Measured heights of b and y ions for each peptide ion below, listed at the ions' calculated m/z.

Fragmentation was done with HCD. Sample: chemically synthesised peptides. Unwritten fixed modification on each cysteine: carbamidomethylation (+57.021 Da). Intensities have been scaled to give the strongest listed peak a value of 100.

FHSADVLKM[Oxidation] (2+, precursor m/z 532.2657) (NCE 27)
166.053=38.7 <y1>
285.135=100.0 <b2>
294.148=28.3 <y2>
372.167=10.9 <b3>
407.232=9.6 <y3>
443.204=2.4 <b4>
458.731=44.1 <y8²⁺>
506.301=6.8 <y4>
558.231=9.3 <b5>
621.328=5.1 <y5>
657.299=21.9 <b6>
692.365=12.7 <y6>
770.383=32.1 <b7>
779.397=86.8 <y7>
898.478=12.0 <b8>
916.456=2.2 <y8>

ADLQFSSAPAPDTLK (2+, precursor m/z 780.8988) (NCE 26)
147.113=3.6 <y1>
187.071=3.6 <b2>
260.197=2.2 <y2>
300.155=21.0 <b3>
361.245=5.4 <y3>
371.211=1.1 <y7²⁺>
406.729=0.3 <y8²⁺>
428.214=22.6 <b4>
573.324=33.8 <y5>
575.282=19.4 <b5>
631.325=4.4 <y12²⁺>
644.361=2.7 <y6>
662.314=5.2 <b6>
687.867=2.7 <y13²⁺>
741.414=100.0 <y7>
749.346=3.1 <b7>
812.451=26.8 <y8>
820.384=7.0 <b8>
899.483=35.1 <y9>
917.436=0.4 <b9>
986.515=66.1 <y10>
988.473=1.5 <b10>
1133.584=60.9 <y11>
1200.553=0.3 <b12>
1261.642=4.8 <y12>
1301.601=0.3 <b13>
1374.726=0.4 <y13>
1414.685=0.4 <b14>

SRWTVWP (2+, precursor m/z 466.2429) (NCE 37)
116.071=100.0 <y1>
244.140=15.2 <b2>
302.150=6.2 <y2>
430.220=42.6 <b3>
531.267=97.0 <b4>
630.336=34.4 <b5>

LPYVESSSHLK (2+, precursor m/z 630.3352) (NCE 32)
147.113=13.6 <y1>
211.144=25.3 <b2>
260.197=11.4 <y2>
374.207=13.8 <b3>
397.256=7.0 <y3>
473.276=5.1 <b4>
484.288=4.9 <y4>
500.740=12.7 <b9²⁺>
525.267=8.3 <y9²⁺>
557.282=2.3 <b10²⁺>
571.320=5.8 <y5>
573.793=100.0 <y10²⁺>
602.318=4.6 <b5>
658.352=28.5 <y6>
787.394=65.2 <y7>
886.463=75.8 <y8>
1049.526=73.6 <y9>
1113.557=6.7 <b10>
1146.579=14.5 <y10>

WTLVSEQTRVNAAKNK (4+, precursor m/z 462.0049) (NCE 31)
131.081=1.5 <y2²⁺>
147.113=19.5 <y1>
261.156=16.7 <y2>
288.134=8.4 <b2>
377.219=2.0 <y10³⁺>
389.251=5.6 <y3>
401.218=1.6 <b3>
449.244=9.7 <y12³⁺>
460.288=4.8 <y4>
482.267=5.0 <y13³⁺>
500.287=1.5 <b4>
501.296=24.8 <y9²⁺>
531.325=3.2 <y5>
553.644=1.2 <y15³⁺>
565.325=31.7 <y10²⁺>
566.969=1.9 <b15³⁺>
629.847=16.6 <y11²⁺>
645.368=1.5 <y6>
673.363=100.0 <y12²⁺>
722.897=44.4 <y13²⁺>
779.439=1.7 <y14²⁺>

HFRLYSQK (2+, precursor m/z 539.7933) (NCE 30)
147.113=100.0 <y1>
285.135=12.3 <b2>
362.203=16.6 <y3>
402.711=14.8 <b6²⁺>
466.741=56.3 <b7²⁺>
717.383=53.1 <b5>
794.452=13.3 <y6>
804.415=19.3 <b6>
932.474=80.4 <b7>
941.520=74.6 <y7>

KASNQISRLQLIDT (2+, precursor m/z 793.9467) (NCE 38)
120.066=18.7 <y1>
200.139=42.5 <b2>
235.092=27.3 <y2>
287.171=23.7 <b3>
348.177=2.3 <y3>
401.214=9.7 <b4>
443.249=31.3 <b8²⁺>
499.791=28.0 <b9²⁺>
529.273=10.3 <b5>
563.820=100.0 <b10²⁺>
589.319=4.5 <y5>
620.362=31.2 <b11²⁺>
642.357=10.1 <b6>
676.904=5.5 <b12²⁺>
729.389=4.5 <b7>
734.418=9.2 <b13²⁺>
858.504=6.9 <y7>
885.490=14.9 <b8>
945.536=37.7 <y8>
998.574=22.3 <b9>
1058.620=27.1 <y9>
1126.633=22.9 <b10>
1186.679=10.3 <y10>
1239.717=8.4 <b11>
1300.722=9.3 <y11>
1387.754=11.2 <y12>
1458.791=1.8 <y13>

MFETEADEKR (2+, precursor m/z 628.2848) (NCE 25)
175.119=15.9 <y1>
279.116=63.4 <b2>
303.214=20.0 <y2>
408.159=27.3 <b3>
424.709=8.7 <y7²⁺>
489.230=53.2 <y8²⁺>
509.206=7.3 <b4>
547.283=18.5 <y4>
562.765=71.7 <y9²⁺>
618.321=37.7 <y5>
709.286=8.3 <b6>
747.363=31.2 <y6>
848.411=71.4 <y7>
977.453=100.0 <y8>
1124.522=18.7 <y9>